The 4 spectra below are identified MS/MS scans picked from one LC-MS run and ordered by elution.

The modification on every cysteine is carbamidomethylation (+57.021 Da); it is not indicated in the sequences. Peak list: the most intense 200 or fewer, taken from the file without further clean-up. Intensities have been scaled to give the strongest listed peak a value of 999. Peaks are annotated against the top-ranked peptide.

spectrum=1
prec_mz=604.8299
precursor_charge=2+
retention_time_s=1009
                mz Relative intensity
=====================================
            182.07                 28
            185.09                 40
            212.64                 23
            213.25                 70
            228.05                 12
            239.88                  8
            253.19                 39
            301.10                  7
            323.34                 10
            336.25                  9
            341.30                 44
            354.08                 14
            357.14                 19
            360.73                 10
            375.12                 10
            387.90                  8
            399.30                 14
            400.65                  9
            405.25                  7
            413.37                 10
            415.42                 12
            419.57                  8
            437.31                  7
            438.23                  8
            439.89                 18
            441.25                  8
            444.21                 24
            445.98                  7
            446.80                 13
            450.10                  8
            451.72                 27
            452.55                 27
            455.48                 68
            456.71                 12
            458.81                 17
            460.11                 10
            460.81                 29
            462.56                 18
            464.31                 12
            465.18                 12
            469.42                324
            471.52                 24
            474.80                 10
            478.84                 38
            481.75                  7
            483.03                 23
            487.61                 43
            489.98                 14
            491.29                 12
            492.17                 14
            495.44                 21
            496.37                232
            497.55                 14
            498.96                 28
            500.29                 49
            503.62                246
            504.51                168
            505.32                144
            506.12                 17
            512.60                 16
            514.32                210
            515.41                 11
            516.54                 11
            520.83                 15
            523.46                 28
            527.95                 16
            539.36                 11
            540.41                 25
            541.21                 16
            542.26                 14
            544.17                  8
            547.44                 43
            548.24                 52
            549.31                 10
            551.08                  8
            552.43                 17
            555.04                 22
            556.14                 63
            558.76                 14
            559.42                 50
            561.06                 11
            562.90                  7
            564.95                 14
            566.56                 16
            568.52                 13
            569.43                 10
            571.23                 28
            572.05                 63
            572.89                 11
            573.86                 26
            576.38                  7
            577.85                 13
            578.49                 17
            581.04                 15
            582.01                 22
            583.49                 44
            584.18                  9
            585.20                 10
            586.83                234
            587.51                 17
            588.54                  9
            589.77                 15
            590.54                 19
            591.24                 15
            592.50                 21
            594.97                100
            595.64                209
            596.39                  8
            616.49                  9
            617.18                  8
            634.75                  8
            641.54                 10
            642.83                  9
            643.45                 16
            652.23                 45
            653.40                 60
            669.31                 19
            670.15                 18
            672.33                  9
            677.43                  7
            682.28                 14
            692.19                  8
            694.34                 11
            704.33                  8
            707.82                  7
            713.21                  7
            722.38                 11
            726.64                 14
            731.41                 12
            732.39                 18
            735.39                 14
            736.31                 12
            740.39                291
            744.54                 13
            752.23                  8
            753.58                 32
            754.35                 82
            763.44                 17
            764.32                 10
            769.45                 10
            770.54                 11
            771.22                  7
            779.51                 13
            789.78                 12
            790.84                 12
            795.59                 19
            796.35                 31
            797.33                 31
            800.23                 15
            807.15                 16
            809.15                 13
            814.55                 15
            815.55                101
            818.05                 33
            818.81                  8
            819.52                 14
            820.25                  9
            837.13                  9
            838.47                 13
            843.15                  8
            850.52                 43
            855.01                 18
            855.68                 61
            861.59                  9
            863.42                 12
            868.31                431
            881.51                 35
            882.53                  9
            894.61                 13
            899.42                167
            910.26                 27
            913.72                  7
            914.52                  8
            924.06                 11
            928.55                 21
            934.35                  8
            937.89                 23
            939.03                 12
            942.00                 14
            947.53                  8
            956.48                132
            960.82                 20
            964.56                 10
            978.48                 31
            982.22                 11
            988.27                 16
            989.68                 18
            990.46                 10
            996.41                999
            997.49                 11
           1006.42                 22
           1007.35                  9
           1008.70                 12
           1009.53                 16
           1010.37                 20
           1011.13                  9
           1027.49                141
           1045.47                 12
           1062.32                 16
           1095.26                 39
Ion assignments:
* 182.07 = y(1)
* 185.09 = a(2)
* 213.25 = b(2)
* 253.19 = y(2)
* 341.30 = b(3)
* 469.42 = b(4)
* 514.32 = b(10)(2+)
* 556.14 = y(5)
* 595.64 = precursor-H2O(2+)
* 653.40 = b(6)
* 740.39 = y(7)
* 754.35 = b(7)
* 850.52 = y(8)-H2O
* 868.31 = y(8)
* 928.55 = a(9)
* 956.48 = b(9)
* 978.48 = y(9)-H2O
* 996.41 = y(9)
* 997.49 = y(9) M+1
* 1027.49 = b(10)
Peptide: IVKQPSTTTAY (almost certain, 99%)
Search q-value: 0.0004

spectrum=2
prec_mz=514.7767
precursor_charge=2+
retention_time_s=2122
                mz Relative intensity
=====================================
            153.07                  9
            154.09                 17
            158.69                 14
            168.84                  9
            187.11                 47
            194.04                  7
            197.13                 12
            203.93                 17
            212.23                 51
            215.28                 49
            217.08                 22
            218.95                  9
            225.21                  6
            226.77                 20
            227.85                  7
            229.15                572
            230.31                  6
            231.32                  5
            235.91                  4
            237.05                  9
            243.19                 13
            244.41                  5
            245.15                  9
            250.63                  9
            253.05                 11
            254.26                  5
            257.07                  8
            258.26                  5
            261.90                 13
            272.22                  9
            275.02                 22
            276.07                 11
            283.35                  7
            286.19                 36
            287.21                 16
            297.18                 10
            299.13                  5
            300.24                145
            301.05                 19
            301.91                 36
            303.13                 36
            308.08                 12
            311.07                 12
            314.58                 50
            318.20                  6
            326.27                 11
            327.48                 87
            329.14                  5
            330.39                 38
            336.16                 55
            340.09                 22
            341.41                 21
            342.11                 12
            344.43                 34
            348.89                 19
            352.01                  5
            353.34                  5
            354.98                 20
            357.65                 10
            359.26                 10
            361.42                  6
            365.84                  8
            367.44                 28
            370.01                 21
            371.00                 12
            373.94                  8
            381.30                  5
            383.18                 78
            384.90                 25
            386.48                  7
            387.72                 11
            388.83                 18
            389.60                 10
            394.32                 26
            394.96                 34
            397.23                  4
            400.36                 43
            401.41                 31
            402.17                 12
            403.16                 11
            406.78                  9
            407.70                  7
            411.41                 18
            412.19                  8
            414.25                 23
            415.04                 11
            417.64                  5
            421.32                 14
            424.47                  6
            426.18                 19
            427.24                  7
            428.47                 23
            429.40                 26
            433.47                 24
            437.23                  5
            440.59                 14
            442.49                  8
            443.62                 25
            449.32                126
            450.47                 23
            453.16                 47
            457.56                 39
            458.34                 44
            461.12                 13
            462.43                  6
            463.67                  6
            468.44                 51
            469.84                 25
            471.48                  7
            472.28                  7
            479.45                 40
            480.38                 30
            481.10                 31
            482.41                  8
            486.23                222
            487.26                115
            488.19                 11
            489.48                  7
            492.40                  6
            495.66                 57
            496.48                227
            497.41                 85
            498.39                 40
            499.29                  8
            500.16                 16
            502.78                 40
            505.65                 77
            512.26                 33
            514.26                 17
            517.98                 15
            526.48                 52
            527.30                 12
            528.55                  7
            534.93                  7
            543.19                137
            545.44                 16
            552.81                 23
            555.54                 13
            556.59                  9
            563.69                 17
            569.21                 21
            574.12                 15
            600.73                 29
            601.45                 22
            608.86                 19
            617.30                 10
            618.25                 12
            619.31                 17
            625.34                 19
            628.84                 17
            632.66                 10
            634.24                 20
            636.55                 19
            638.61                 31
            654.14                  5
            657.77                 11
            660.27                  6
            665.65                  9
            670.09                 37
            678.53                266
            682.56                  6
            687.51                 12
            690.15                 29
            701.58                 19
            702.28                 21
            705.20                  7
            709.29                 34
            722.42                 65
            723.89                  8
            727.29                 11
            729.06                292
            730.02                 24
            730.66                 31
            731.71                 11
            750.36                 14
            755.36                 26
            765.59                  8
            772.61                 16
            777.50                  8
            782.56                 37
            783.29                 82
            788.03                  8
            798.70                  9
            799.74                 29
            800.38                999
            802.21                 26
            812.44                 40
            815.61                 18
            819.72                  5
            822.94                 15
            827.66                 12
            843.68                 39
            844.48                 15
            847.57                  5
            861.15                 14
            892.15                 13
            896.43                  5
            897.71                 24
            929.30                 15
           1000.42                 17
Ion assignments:
* 229.15 = y(2)
* 300.24 = y(3)
* 486.23 = b(4)
* 543.19 = y(5)
* 783.29 = b(7)-NH3
* 800.38 = b(7)
Peptide: LICVDQAPL (almost certain, 99%)
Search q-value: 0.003

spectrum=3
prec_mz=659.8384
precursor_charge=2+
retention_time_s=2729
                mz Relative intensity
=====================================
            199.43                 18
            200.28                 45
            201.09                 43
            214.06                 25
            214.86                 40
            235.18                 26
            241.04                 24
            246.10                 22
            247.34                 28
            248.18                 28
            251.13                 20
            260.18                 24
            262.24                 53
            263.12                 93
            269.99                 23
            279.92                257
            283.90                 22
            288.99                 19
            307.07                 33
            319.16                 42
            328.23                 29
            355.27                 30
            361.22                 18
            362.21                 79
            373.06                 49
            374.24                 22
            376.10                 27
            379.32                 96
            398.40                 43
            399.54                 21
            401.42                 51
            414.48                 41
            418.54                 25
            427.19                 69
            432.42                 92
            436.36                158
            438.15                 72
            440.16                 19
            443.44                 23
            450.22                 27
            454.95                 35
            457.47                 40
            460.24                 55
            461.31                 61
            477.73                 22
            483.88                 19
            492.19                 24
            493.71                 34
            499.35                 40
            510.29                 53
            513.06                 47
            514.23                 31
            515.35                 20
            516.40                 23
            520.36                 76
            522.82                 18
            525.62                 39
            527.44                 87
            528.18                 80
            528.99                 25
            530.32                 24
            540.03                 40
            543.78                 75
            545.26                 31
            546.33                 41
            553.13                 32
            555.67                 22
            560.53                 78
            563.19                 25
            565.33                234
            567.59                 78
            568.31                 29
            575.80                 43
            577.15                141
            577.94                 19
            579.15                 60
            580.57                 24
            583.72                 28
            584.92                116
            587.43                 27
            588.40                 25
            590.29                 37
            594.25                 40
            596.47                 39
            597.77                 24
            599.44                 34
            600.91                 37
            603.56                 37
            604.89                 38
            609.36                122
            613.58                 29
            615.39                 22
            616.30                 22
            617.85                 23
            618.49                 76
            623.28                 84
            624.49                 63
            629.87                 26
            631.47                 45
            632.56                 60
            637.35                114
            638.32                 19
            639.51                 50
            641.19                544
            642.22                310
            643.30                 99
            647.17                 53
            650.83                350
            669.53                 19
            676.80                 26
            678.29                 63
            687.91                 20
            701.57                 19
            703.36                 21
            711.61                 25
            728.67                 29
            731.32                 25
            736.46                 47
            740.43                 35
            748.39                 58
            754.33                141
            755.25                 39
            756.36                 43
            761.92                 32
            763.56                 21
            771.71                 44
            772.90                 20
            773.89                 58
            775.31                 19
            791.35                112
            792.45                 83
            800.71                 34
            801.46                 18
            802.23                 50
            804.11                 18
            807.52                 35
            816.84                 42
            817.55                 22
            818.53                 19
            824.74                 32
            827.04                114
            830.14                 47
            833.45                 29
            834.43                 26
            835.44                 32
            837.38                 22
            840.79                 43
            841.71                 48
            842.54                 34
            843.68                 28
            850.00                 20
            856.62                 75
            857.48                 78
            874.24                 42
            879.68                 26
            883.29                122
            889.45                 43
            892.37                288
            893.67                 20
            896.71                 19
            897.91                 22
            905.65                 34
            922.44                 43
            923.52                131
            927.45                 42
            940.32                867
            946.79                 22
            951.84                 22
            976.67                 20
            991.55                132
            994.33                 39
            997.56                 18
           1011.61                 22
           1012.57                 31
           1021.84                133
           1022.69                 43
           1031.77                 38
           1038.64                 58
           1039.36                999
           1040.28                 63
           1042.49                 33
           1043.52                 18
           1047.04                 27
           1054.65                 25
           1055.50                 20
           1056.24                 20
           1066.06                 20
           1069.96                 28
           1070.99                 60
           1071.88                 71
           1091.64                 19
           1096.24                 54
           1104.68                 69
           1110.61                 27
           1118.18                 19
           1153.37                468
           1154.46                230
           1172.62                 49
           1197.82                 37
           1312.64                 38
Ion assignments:
* 279.92 = y(2)
* 379.32 = y(3)
* 492.19 = y(4)
* 563.19 = y(5)
* 650.83 = precursor-H2O(2+)
* 827.04 = b(9)
* 940.32 = b(10)
* 1039.36 = b(11)
* 1040.28 = b(11) M+1
* 1153.37 = b(12)
* 1154.46 = b(12) M+1
Peptide: VAGDALDNAIVNF (almost certain, 99%)
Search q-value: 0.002

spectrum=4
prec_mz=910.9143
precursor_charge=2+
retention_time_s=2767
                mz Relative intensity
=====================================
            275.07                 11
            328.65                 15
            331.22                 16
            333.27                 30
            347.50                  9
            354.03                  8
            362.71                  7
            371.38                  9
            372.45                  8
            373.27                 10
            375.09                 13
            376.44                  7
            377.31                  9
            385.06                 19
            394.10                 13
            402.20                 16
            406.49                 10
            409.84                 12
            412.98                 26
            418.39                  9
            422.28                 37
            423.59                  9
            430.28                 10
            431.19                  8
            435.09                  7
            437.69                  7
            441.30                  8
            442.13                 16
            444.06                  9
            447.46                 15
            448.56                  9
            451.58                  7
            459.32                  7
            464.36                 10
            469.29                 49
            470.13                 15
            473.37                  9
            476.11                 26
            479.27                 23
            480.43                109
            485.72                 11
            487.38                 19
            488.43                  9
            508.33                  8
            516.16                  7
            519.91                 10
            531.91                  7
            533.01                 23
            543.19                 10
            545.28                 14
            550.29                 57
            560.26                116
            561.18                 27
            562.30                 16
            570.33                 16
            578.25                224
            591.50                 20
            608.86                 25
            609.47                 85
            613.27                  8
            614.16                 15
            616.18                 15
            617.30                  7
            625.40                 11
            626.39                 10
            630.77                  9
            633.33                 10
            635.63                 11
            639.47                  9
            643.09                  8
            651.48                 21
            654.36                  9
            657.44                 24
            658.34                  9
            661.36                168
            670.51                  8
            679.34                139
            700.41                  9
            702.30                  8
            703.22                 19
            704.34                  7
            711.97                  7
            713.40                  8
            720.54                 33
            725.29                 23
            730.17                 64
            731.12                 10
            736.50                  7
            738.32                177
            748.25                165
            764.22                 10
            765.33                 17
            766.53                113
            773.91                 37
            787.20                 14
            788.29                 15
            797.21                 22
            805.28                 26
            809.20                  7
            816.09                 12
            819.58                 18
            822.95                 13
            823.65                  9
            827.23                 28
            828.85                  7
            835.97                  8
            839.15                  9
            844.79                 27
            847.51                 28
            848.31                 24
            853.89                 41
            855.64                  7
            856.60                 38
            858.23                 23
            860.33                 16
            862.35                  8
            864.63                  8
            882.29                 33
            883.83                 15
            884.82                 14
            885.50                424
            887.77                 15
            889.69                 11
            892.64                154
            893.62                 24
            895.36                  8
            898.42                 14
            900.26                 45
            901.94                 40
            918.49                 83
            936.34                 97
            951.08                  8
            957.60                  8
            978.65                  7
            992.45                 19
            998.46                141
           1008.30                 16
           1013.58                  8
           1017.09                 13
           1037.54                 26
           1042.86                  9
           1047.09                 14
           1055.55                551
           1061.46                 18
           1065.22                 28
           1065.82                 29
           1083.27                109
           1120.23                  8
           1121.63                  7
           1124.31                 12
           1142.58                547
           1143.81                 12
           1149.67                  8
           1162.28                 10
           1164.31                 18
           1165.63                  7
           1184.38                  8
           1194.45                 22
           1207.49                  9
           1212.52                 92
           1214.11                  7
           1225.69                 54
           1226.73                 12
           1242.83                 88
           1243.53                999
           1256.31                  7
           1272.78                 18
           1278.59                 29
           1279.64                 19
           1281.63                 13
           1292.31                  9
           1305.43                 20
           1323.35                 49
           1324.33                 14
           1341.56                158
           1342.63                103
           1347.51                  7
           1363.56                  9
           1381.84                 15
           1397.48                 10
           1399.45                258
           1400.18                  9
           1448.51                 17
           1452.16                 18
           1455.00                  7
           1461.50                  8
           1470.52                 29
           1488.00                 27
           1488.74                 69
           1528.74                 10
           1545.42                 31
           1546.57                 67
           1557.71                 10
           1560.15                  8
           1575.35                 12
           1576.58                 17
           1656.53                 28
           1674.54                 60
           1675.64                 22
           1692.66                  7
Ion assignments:
* 333.27 = y(3)
* 422.28 = b(4)
* 479.27 = b(5)
* 480.43 = y(4)
* 550.29 = a(6)
* 560.26 = b(6)-H2O
* 561.18 = b(6)-H2O M+1
* 578.25 = b(6)
* 609.47 = y(5)
* 651.48 = a(7)
* 661.36 = b(7)-H2O
* 679.34 = b(7)
* 738.32 = y(6)
* 748.25 = b(8)-H2O
* 766.53 = b(8)
* 773.91 = y(14)(2+)
* 805.28 = b(9)-H2O
* 853.89 = y(15)(2+)
* 885.50 = y(7)
* 901.94 = precursor-H2O(2+)
* 918.49 = b(10)-H2O
* 936.34 = b(10)
* 998.46 = y(8)
* 1037.54 = y(9)-H2O
* 1055.55 = y(9)
* 1083.27 = b(11)
* 1142.58 = y(10)
* 1194.45 = b(12)-H2O
* 1212.52 = b(12)
* 1225.69 = y(11)-H2O
* 1226.73 = y(11)-H2O M+1
* 1243.53 = y(11)
* 1341.56 = b(13)
* 1399.45 = y(13)
* 1470.52 = b(14)-H2O
* 1488.74 = b(14)
* 1674.54 = b(16)
* 1675.64 = b(16) M+1
Peptide: GGCFGVTSGLFEEFGEK (almost certain, 99%)
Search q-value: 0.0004

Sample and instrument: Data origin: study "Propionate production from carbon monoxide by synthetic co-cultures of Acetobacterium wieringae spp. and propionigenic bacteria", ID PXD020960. Organisms in this study: Acetobacterium wieringae and Anaerotignum neopropionicum DSM 3847. Sample conditions: strain: Acetobacterium wieringae strain JM + Anaerotignum neopropionicum DSM 3847; material: cell pellet; treatment: carbon monoxide with 20 mM acetate; medium: basal medium with 1 mM formate, 0.1 g/L yeast extract, 20 mM acetate, CO/N2/CO2 (50:30:20) headspace; time: day 15; extract: SDS lysate, in-gel trypsin digest; fraction: gel slice 3. Enzyme: trypsin. Acquisition: CID on LTQ Orbitrap. Expect fragment mass errors of up to 0.5 m/z.